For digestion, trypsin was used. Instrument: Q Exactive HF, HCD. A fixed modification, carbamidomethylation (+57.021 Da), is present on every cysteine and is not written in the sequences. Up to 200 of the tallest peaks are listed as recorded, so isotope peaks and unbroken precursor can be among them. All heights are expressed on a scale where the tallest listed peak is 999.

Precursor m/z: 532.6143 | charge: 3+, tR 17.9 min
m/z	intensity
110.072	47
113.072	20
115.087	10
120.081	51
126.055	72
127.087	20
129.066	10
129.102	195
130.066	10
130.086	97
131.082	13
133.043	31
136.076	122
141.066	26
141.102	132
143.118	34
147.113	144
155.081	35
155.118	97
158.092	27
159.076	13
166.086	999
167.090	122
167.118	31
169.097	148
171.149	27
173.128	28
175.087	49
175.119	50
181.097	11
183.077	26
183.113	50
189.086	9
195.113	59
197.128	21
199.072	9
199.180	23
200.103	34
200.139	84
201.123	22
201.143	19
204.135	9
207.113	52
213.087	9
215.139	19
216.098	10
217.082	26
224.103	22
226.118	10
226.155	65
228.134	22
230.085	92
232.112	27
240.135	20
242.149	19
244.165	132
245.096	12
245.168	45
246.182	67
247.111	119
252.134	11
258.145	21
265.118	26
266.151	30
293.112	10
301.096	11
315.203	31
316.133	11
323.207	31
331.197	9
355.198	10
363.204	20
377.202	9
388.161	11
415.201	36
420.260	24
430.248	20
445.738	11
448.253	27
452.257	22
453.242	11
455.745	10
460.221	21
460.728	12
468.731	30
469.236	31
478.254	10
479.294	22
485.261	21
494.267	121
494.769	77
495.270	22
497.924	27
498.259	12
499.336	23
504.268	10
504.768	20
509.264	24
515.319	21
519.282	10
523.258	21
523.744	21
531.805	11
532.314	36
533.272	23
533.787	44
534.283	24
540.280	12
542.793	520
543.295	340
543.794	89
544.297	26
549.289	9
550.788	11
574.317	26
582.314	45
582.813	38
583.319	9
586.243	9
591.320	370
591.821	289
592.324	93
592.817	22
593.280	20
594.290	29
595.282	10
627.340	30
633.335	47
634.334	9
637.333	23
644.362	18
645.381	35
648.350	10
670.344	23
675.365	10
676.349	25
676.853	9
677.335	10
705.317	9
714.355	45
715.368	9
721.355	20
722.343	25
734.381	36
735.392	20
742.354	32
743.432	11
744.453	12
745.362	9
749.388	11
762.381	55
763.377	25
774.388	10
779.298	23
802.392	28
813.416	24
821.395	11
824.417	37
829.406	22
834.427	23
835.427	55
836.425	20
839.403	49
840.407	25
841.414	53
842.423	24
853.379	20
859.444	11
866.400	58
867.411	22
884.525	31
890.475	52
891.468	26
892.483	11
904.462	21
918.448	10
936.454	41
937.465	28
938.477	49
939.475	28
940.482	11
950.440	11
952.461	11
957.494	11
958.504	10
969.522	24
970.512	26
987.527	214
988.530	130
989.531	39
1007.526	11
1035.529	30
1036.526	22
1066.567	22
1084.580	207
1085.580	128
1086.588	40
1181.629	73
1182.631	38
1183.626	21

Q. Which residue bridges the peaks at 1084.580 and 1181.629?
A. For a gap of 97.049, the match is proline (P), with residue mass 97.053.

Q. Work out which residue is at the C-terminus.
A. Lysine, written K.

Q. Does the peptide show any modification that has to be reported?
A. Yes. Reportable: oxidation on M2 and oxidation on W12.

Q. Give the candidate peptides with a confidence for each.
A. VM(+15.99)PAPPPKENAW(+15.99)VK
Confidence in the match: 90%

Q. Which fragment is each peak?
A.
| m/z | ion |
|---|---|
| 129.102 | y1-H2O |
| 130.086 | y1-NH3 |
| 147.113 | y1 |
| 183.113 | b2-CH4SO |
| 246.182 | y2 |
| 247.111 | b2 |
| 266.151 | PAP internal |
| 316.133 | M(+15.99)PA internal |
| 323.207 | PPK internal |
| 355.198 | PKE internal |
| 363.204 | PAPP internal |
| 388.161 | NAW(+15.99) internal |
| 415.201 | b4 |
| 420.260 | PPPK internal |
| 430.248 | y3-H2O |
| 445.738 | y7++ |
| 448.253 | y3 |
| 485.261 | y8-H2O++ |
| 494.267 | y8++ |
| 494.769 | y8++ isotope |
| 495.270 | y8++ 2nd isotope |
| 540.280 | PKENA internal |
| 542.793 | y9++ |
| 543.295 | y9++ isotope |
| 543.794 | y9++ 2nd isotope |
| 544.297 | y9++ 3rd isotope |
| 582.314 | y10-H2O++ |
| 582.813 | y10-H2O++ isotope |
| 583.319 | y10-H2O++ 2nd isotope |
| 591.320 | y10++ |
| 591.821 | y10++ isotope |
| 592.324 | y10++ 2nd isotope |
| 633.335 | y5 |
| 634.334 | y5 isotope |
| 637.333 | PPKENA internal |
| 675.365 | y12++ |
| 742.354 | PKENAW(+15.99) internal |
| 762.381 | y6 |
| 890.475 | y7 |
| 969.522 | y8-H2O |
| 987.527 | y8 |
| 988.530 | y8 isotope |
| 989.531 | y8 2nd isotope |
| 1066.567 | y9-H2O |
| 1084.580 | y9 |
| 1085.580 | y9 isotope |
| 1086.588 | y9 2nd isotope |
| 1181.629 | y10 |
| 1182.631 | y10 isotope |
| 1183.626 | y10 2nd isotope |

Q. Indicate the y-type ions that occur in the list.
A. y1, y2, y3, y5, y6, y7, y8, y9, y10 and y12.

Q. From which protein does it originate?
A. Eukaryotic translation initiation factor 4B (EIF4B, P23588), residues 473 to 486.

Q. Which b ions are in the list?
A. b2 and b4.